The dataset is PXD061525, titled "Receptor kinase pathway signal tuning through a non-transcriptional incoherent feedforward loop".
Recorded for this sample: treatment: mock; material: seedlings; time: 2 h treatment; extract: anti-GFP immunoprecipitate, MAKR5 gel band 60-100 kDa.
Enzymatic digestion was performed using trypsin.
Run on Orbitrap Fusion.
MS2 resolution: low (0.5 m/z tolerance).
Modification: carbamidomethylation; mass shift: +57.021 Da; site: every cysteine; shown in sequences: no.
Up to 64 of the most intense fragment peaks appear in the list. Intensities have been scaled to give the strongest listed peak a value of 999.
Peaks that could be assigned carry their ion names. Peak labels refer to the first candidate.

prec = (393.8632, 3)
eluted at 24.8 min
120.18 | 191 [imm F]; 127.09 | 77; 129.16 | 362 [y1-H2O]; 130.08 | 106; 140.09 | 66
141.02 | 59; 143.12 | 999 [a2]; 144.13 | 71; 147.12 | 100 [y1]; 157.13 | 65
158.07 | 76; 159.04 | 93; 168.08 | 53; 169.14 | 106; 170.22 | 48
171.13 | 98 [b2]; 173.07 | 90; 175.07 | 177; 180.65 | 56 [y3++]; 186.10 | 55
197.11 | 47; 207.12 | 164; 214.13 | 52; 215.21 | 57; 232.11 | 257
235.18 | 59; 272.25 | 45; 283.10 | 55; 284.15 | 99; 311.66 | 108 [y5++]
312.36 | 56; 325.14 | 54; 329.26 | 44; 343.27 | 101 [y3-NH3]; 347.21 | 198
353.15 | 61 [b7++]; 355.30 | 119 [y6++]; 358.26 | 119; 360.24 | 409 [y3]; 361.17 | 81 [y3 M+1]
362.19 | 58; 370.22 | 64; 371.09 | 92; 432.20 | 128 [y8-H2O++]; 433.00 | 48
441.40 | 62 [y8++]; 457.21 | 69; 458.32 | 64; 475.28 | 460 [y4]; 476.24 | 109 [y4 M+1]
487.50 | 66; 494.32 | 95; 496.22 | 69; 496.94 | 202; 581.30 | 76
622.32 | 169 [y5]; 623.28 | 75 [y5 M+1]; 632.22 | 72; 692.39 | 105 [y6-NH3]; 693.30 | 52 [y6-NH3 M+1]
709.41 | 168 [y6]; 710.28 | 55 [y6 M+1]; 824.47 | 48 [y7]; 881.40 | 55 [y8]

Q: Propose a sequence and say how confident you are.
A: {"GLQGDSFDGRK": "confident, 99%"}

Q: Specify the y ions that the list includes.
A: y1, y3, y4, y5, y6, y7 and y8.

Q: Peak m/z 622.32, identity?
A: Identity of m/z 622.32: y5 - the last 5 residues (FDGRK), charge 1+.

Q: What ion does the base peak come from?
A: m/z 143.12 is assigned as a2, that is, the first 2 residues (GL), charge 1+, minus CO.

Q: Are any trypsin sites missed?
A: Missed cleavage count: 1; located after R10.